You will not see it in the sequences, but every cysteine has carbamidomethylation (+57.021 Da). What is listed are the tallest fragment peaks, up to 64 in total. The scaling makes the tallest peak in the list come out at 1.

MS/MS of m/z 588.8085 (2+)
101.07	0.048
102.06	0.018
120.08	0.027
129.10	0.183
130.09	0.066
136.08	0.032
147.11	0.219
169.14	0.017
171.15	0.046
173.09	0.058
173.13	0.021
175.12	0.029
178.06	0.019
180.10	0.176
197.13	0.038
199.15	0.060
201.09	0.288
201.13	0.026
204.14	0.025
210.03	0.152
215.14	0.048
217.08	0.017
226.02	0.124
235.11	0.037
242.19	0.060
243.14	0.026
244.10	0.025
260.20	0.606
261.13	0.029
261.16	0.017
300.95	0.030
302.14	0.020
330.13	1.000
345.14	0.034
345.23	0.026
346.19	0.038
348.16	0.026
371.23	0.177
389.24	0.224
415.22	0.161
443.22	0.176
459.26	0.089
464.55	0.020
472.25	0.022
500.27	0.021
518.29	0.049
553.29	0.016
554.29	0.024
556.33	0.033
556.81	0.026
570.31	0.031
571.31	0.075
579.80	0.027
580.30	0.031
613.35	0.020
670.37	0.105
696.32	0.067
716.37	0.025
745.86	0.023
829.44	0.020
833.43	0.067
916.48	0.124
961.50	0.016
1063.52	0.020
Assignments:
147.11 → y(1)
129.10 → y(1)-H2O
415.22 → y(7)++
916.48 → y(8)
459.26 → y(4)
130.09 → y(1)-NH3
101.07 → imm Q
197.13 → b(2)-CH4SO
580.30 → prec-NH3++
261.13 → b(2)
579.80 → prec-H2O++
348.16 → b(3)
556.81 → prec-CH4SO++
716.37 → y(6)
1063.52 → y(9)
829.44 → y(7)
102.06 → imm E
261.16 → y(2)
Shortlist: {"IM[+15.9949]SLQEPTNK": 0.99}
PTMs: oxidation on M2
Formula: C49H85N13O18S
Calculated mass: 1175.5856 Da
Intensity explained: 22%
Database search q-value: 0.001
Residues the ladder does not order: Q5-E6, P7-T8

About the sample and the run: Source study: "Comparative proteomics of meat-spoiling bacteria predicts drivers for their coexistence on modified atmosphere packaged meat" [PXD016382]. The peptides result from digestion with trypsin. Recorded with HCD fragmentation (instrument: Q Exactive HF-X).